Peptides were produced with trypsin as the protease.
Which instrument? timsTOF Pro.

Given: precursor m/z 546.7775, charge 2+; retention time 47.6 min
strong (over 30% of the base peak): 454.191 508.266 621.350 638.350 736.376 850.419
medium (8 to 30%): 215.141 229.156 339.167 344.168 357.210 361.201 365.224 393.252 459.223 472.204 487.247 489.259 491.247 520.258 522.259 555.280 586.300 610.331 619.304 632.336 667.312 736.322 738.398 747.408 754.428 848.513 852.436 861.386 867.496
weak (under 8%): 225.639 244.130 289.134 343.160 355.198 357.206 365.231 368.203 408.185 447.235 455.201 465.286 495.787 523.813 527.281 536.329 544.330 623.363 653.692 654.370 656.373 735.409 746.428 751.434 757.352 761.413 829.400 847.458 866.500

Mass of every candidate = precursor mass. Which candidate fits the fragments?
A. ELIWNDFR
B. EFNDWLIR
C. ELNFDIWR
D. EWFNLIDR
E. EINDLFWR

E: EINDLFWR. b and y ion matches: 1 for A, 0 for B, 3 for C, 0 for D and 6 for E.

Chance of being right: 99%
Ion assignments:
215.141	a2
339.167	b3-H2O
343.160	internal-IND
344.168	y2-NH3
361.201	y2
454.191	b4-H2O
472.204	b4
508.266	y3
621.350	y4
736.376	y5
850.419	y6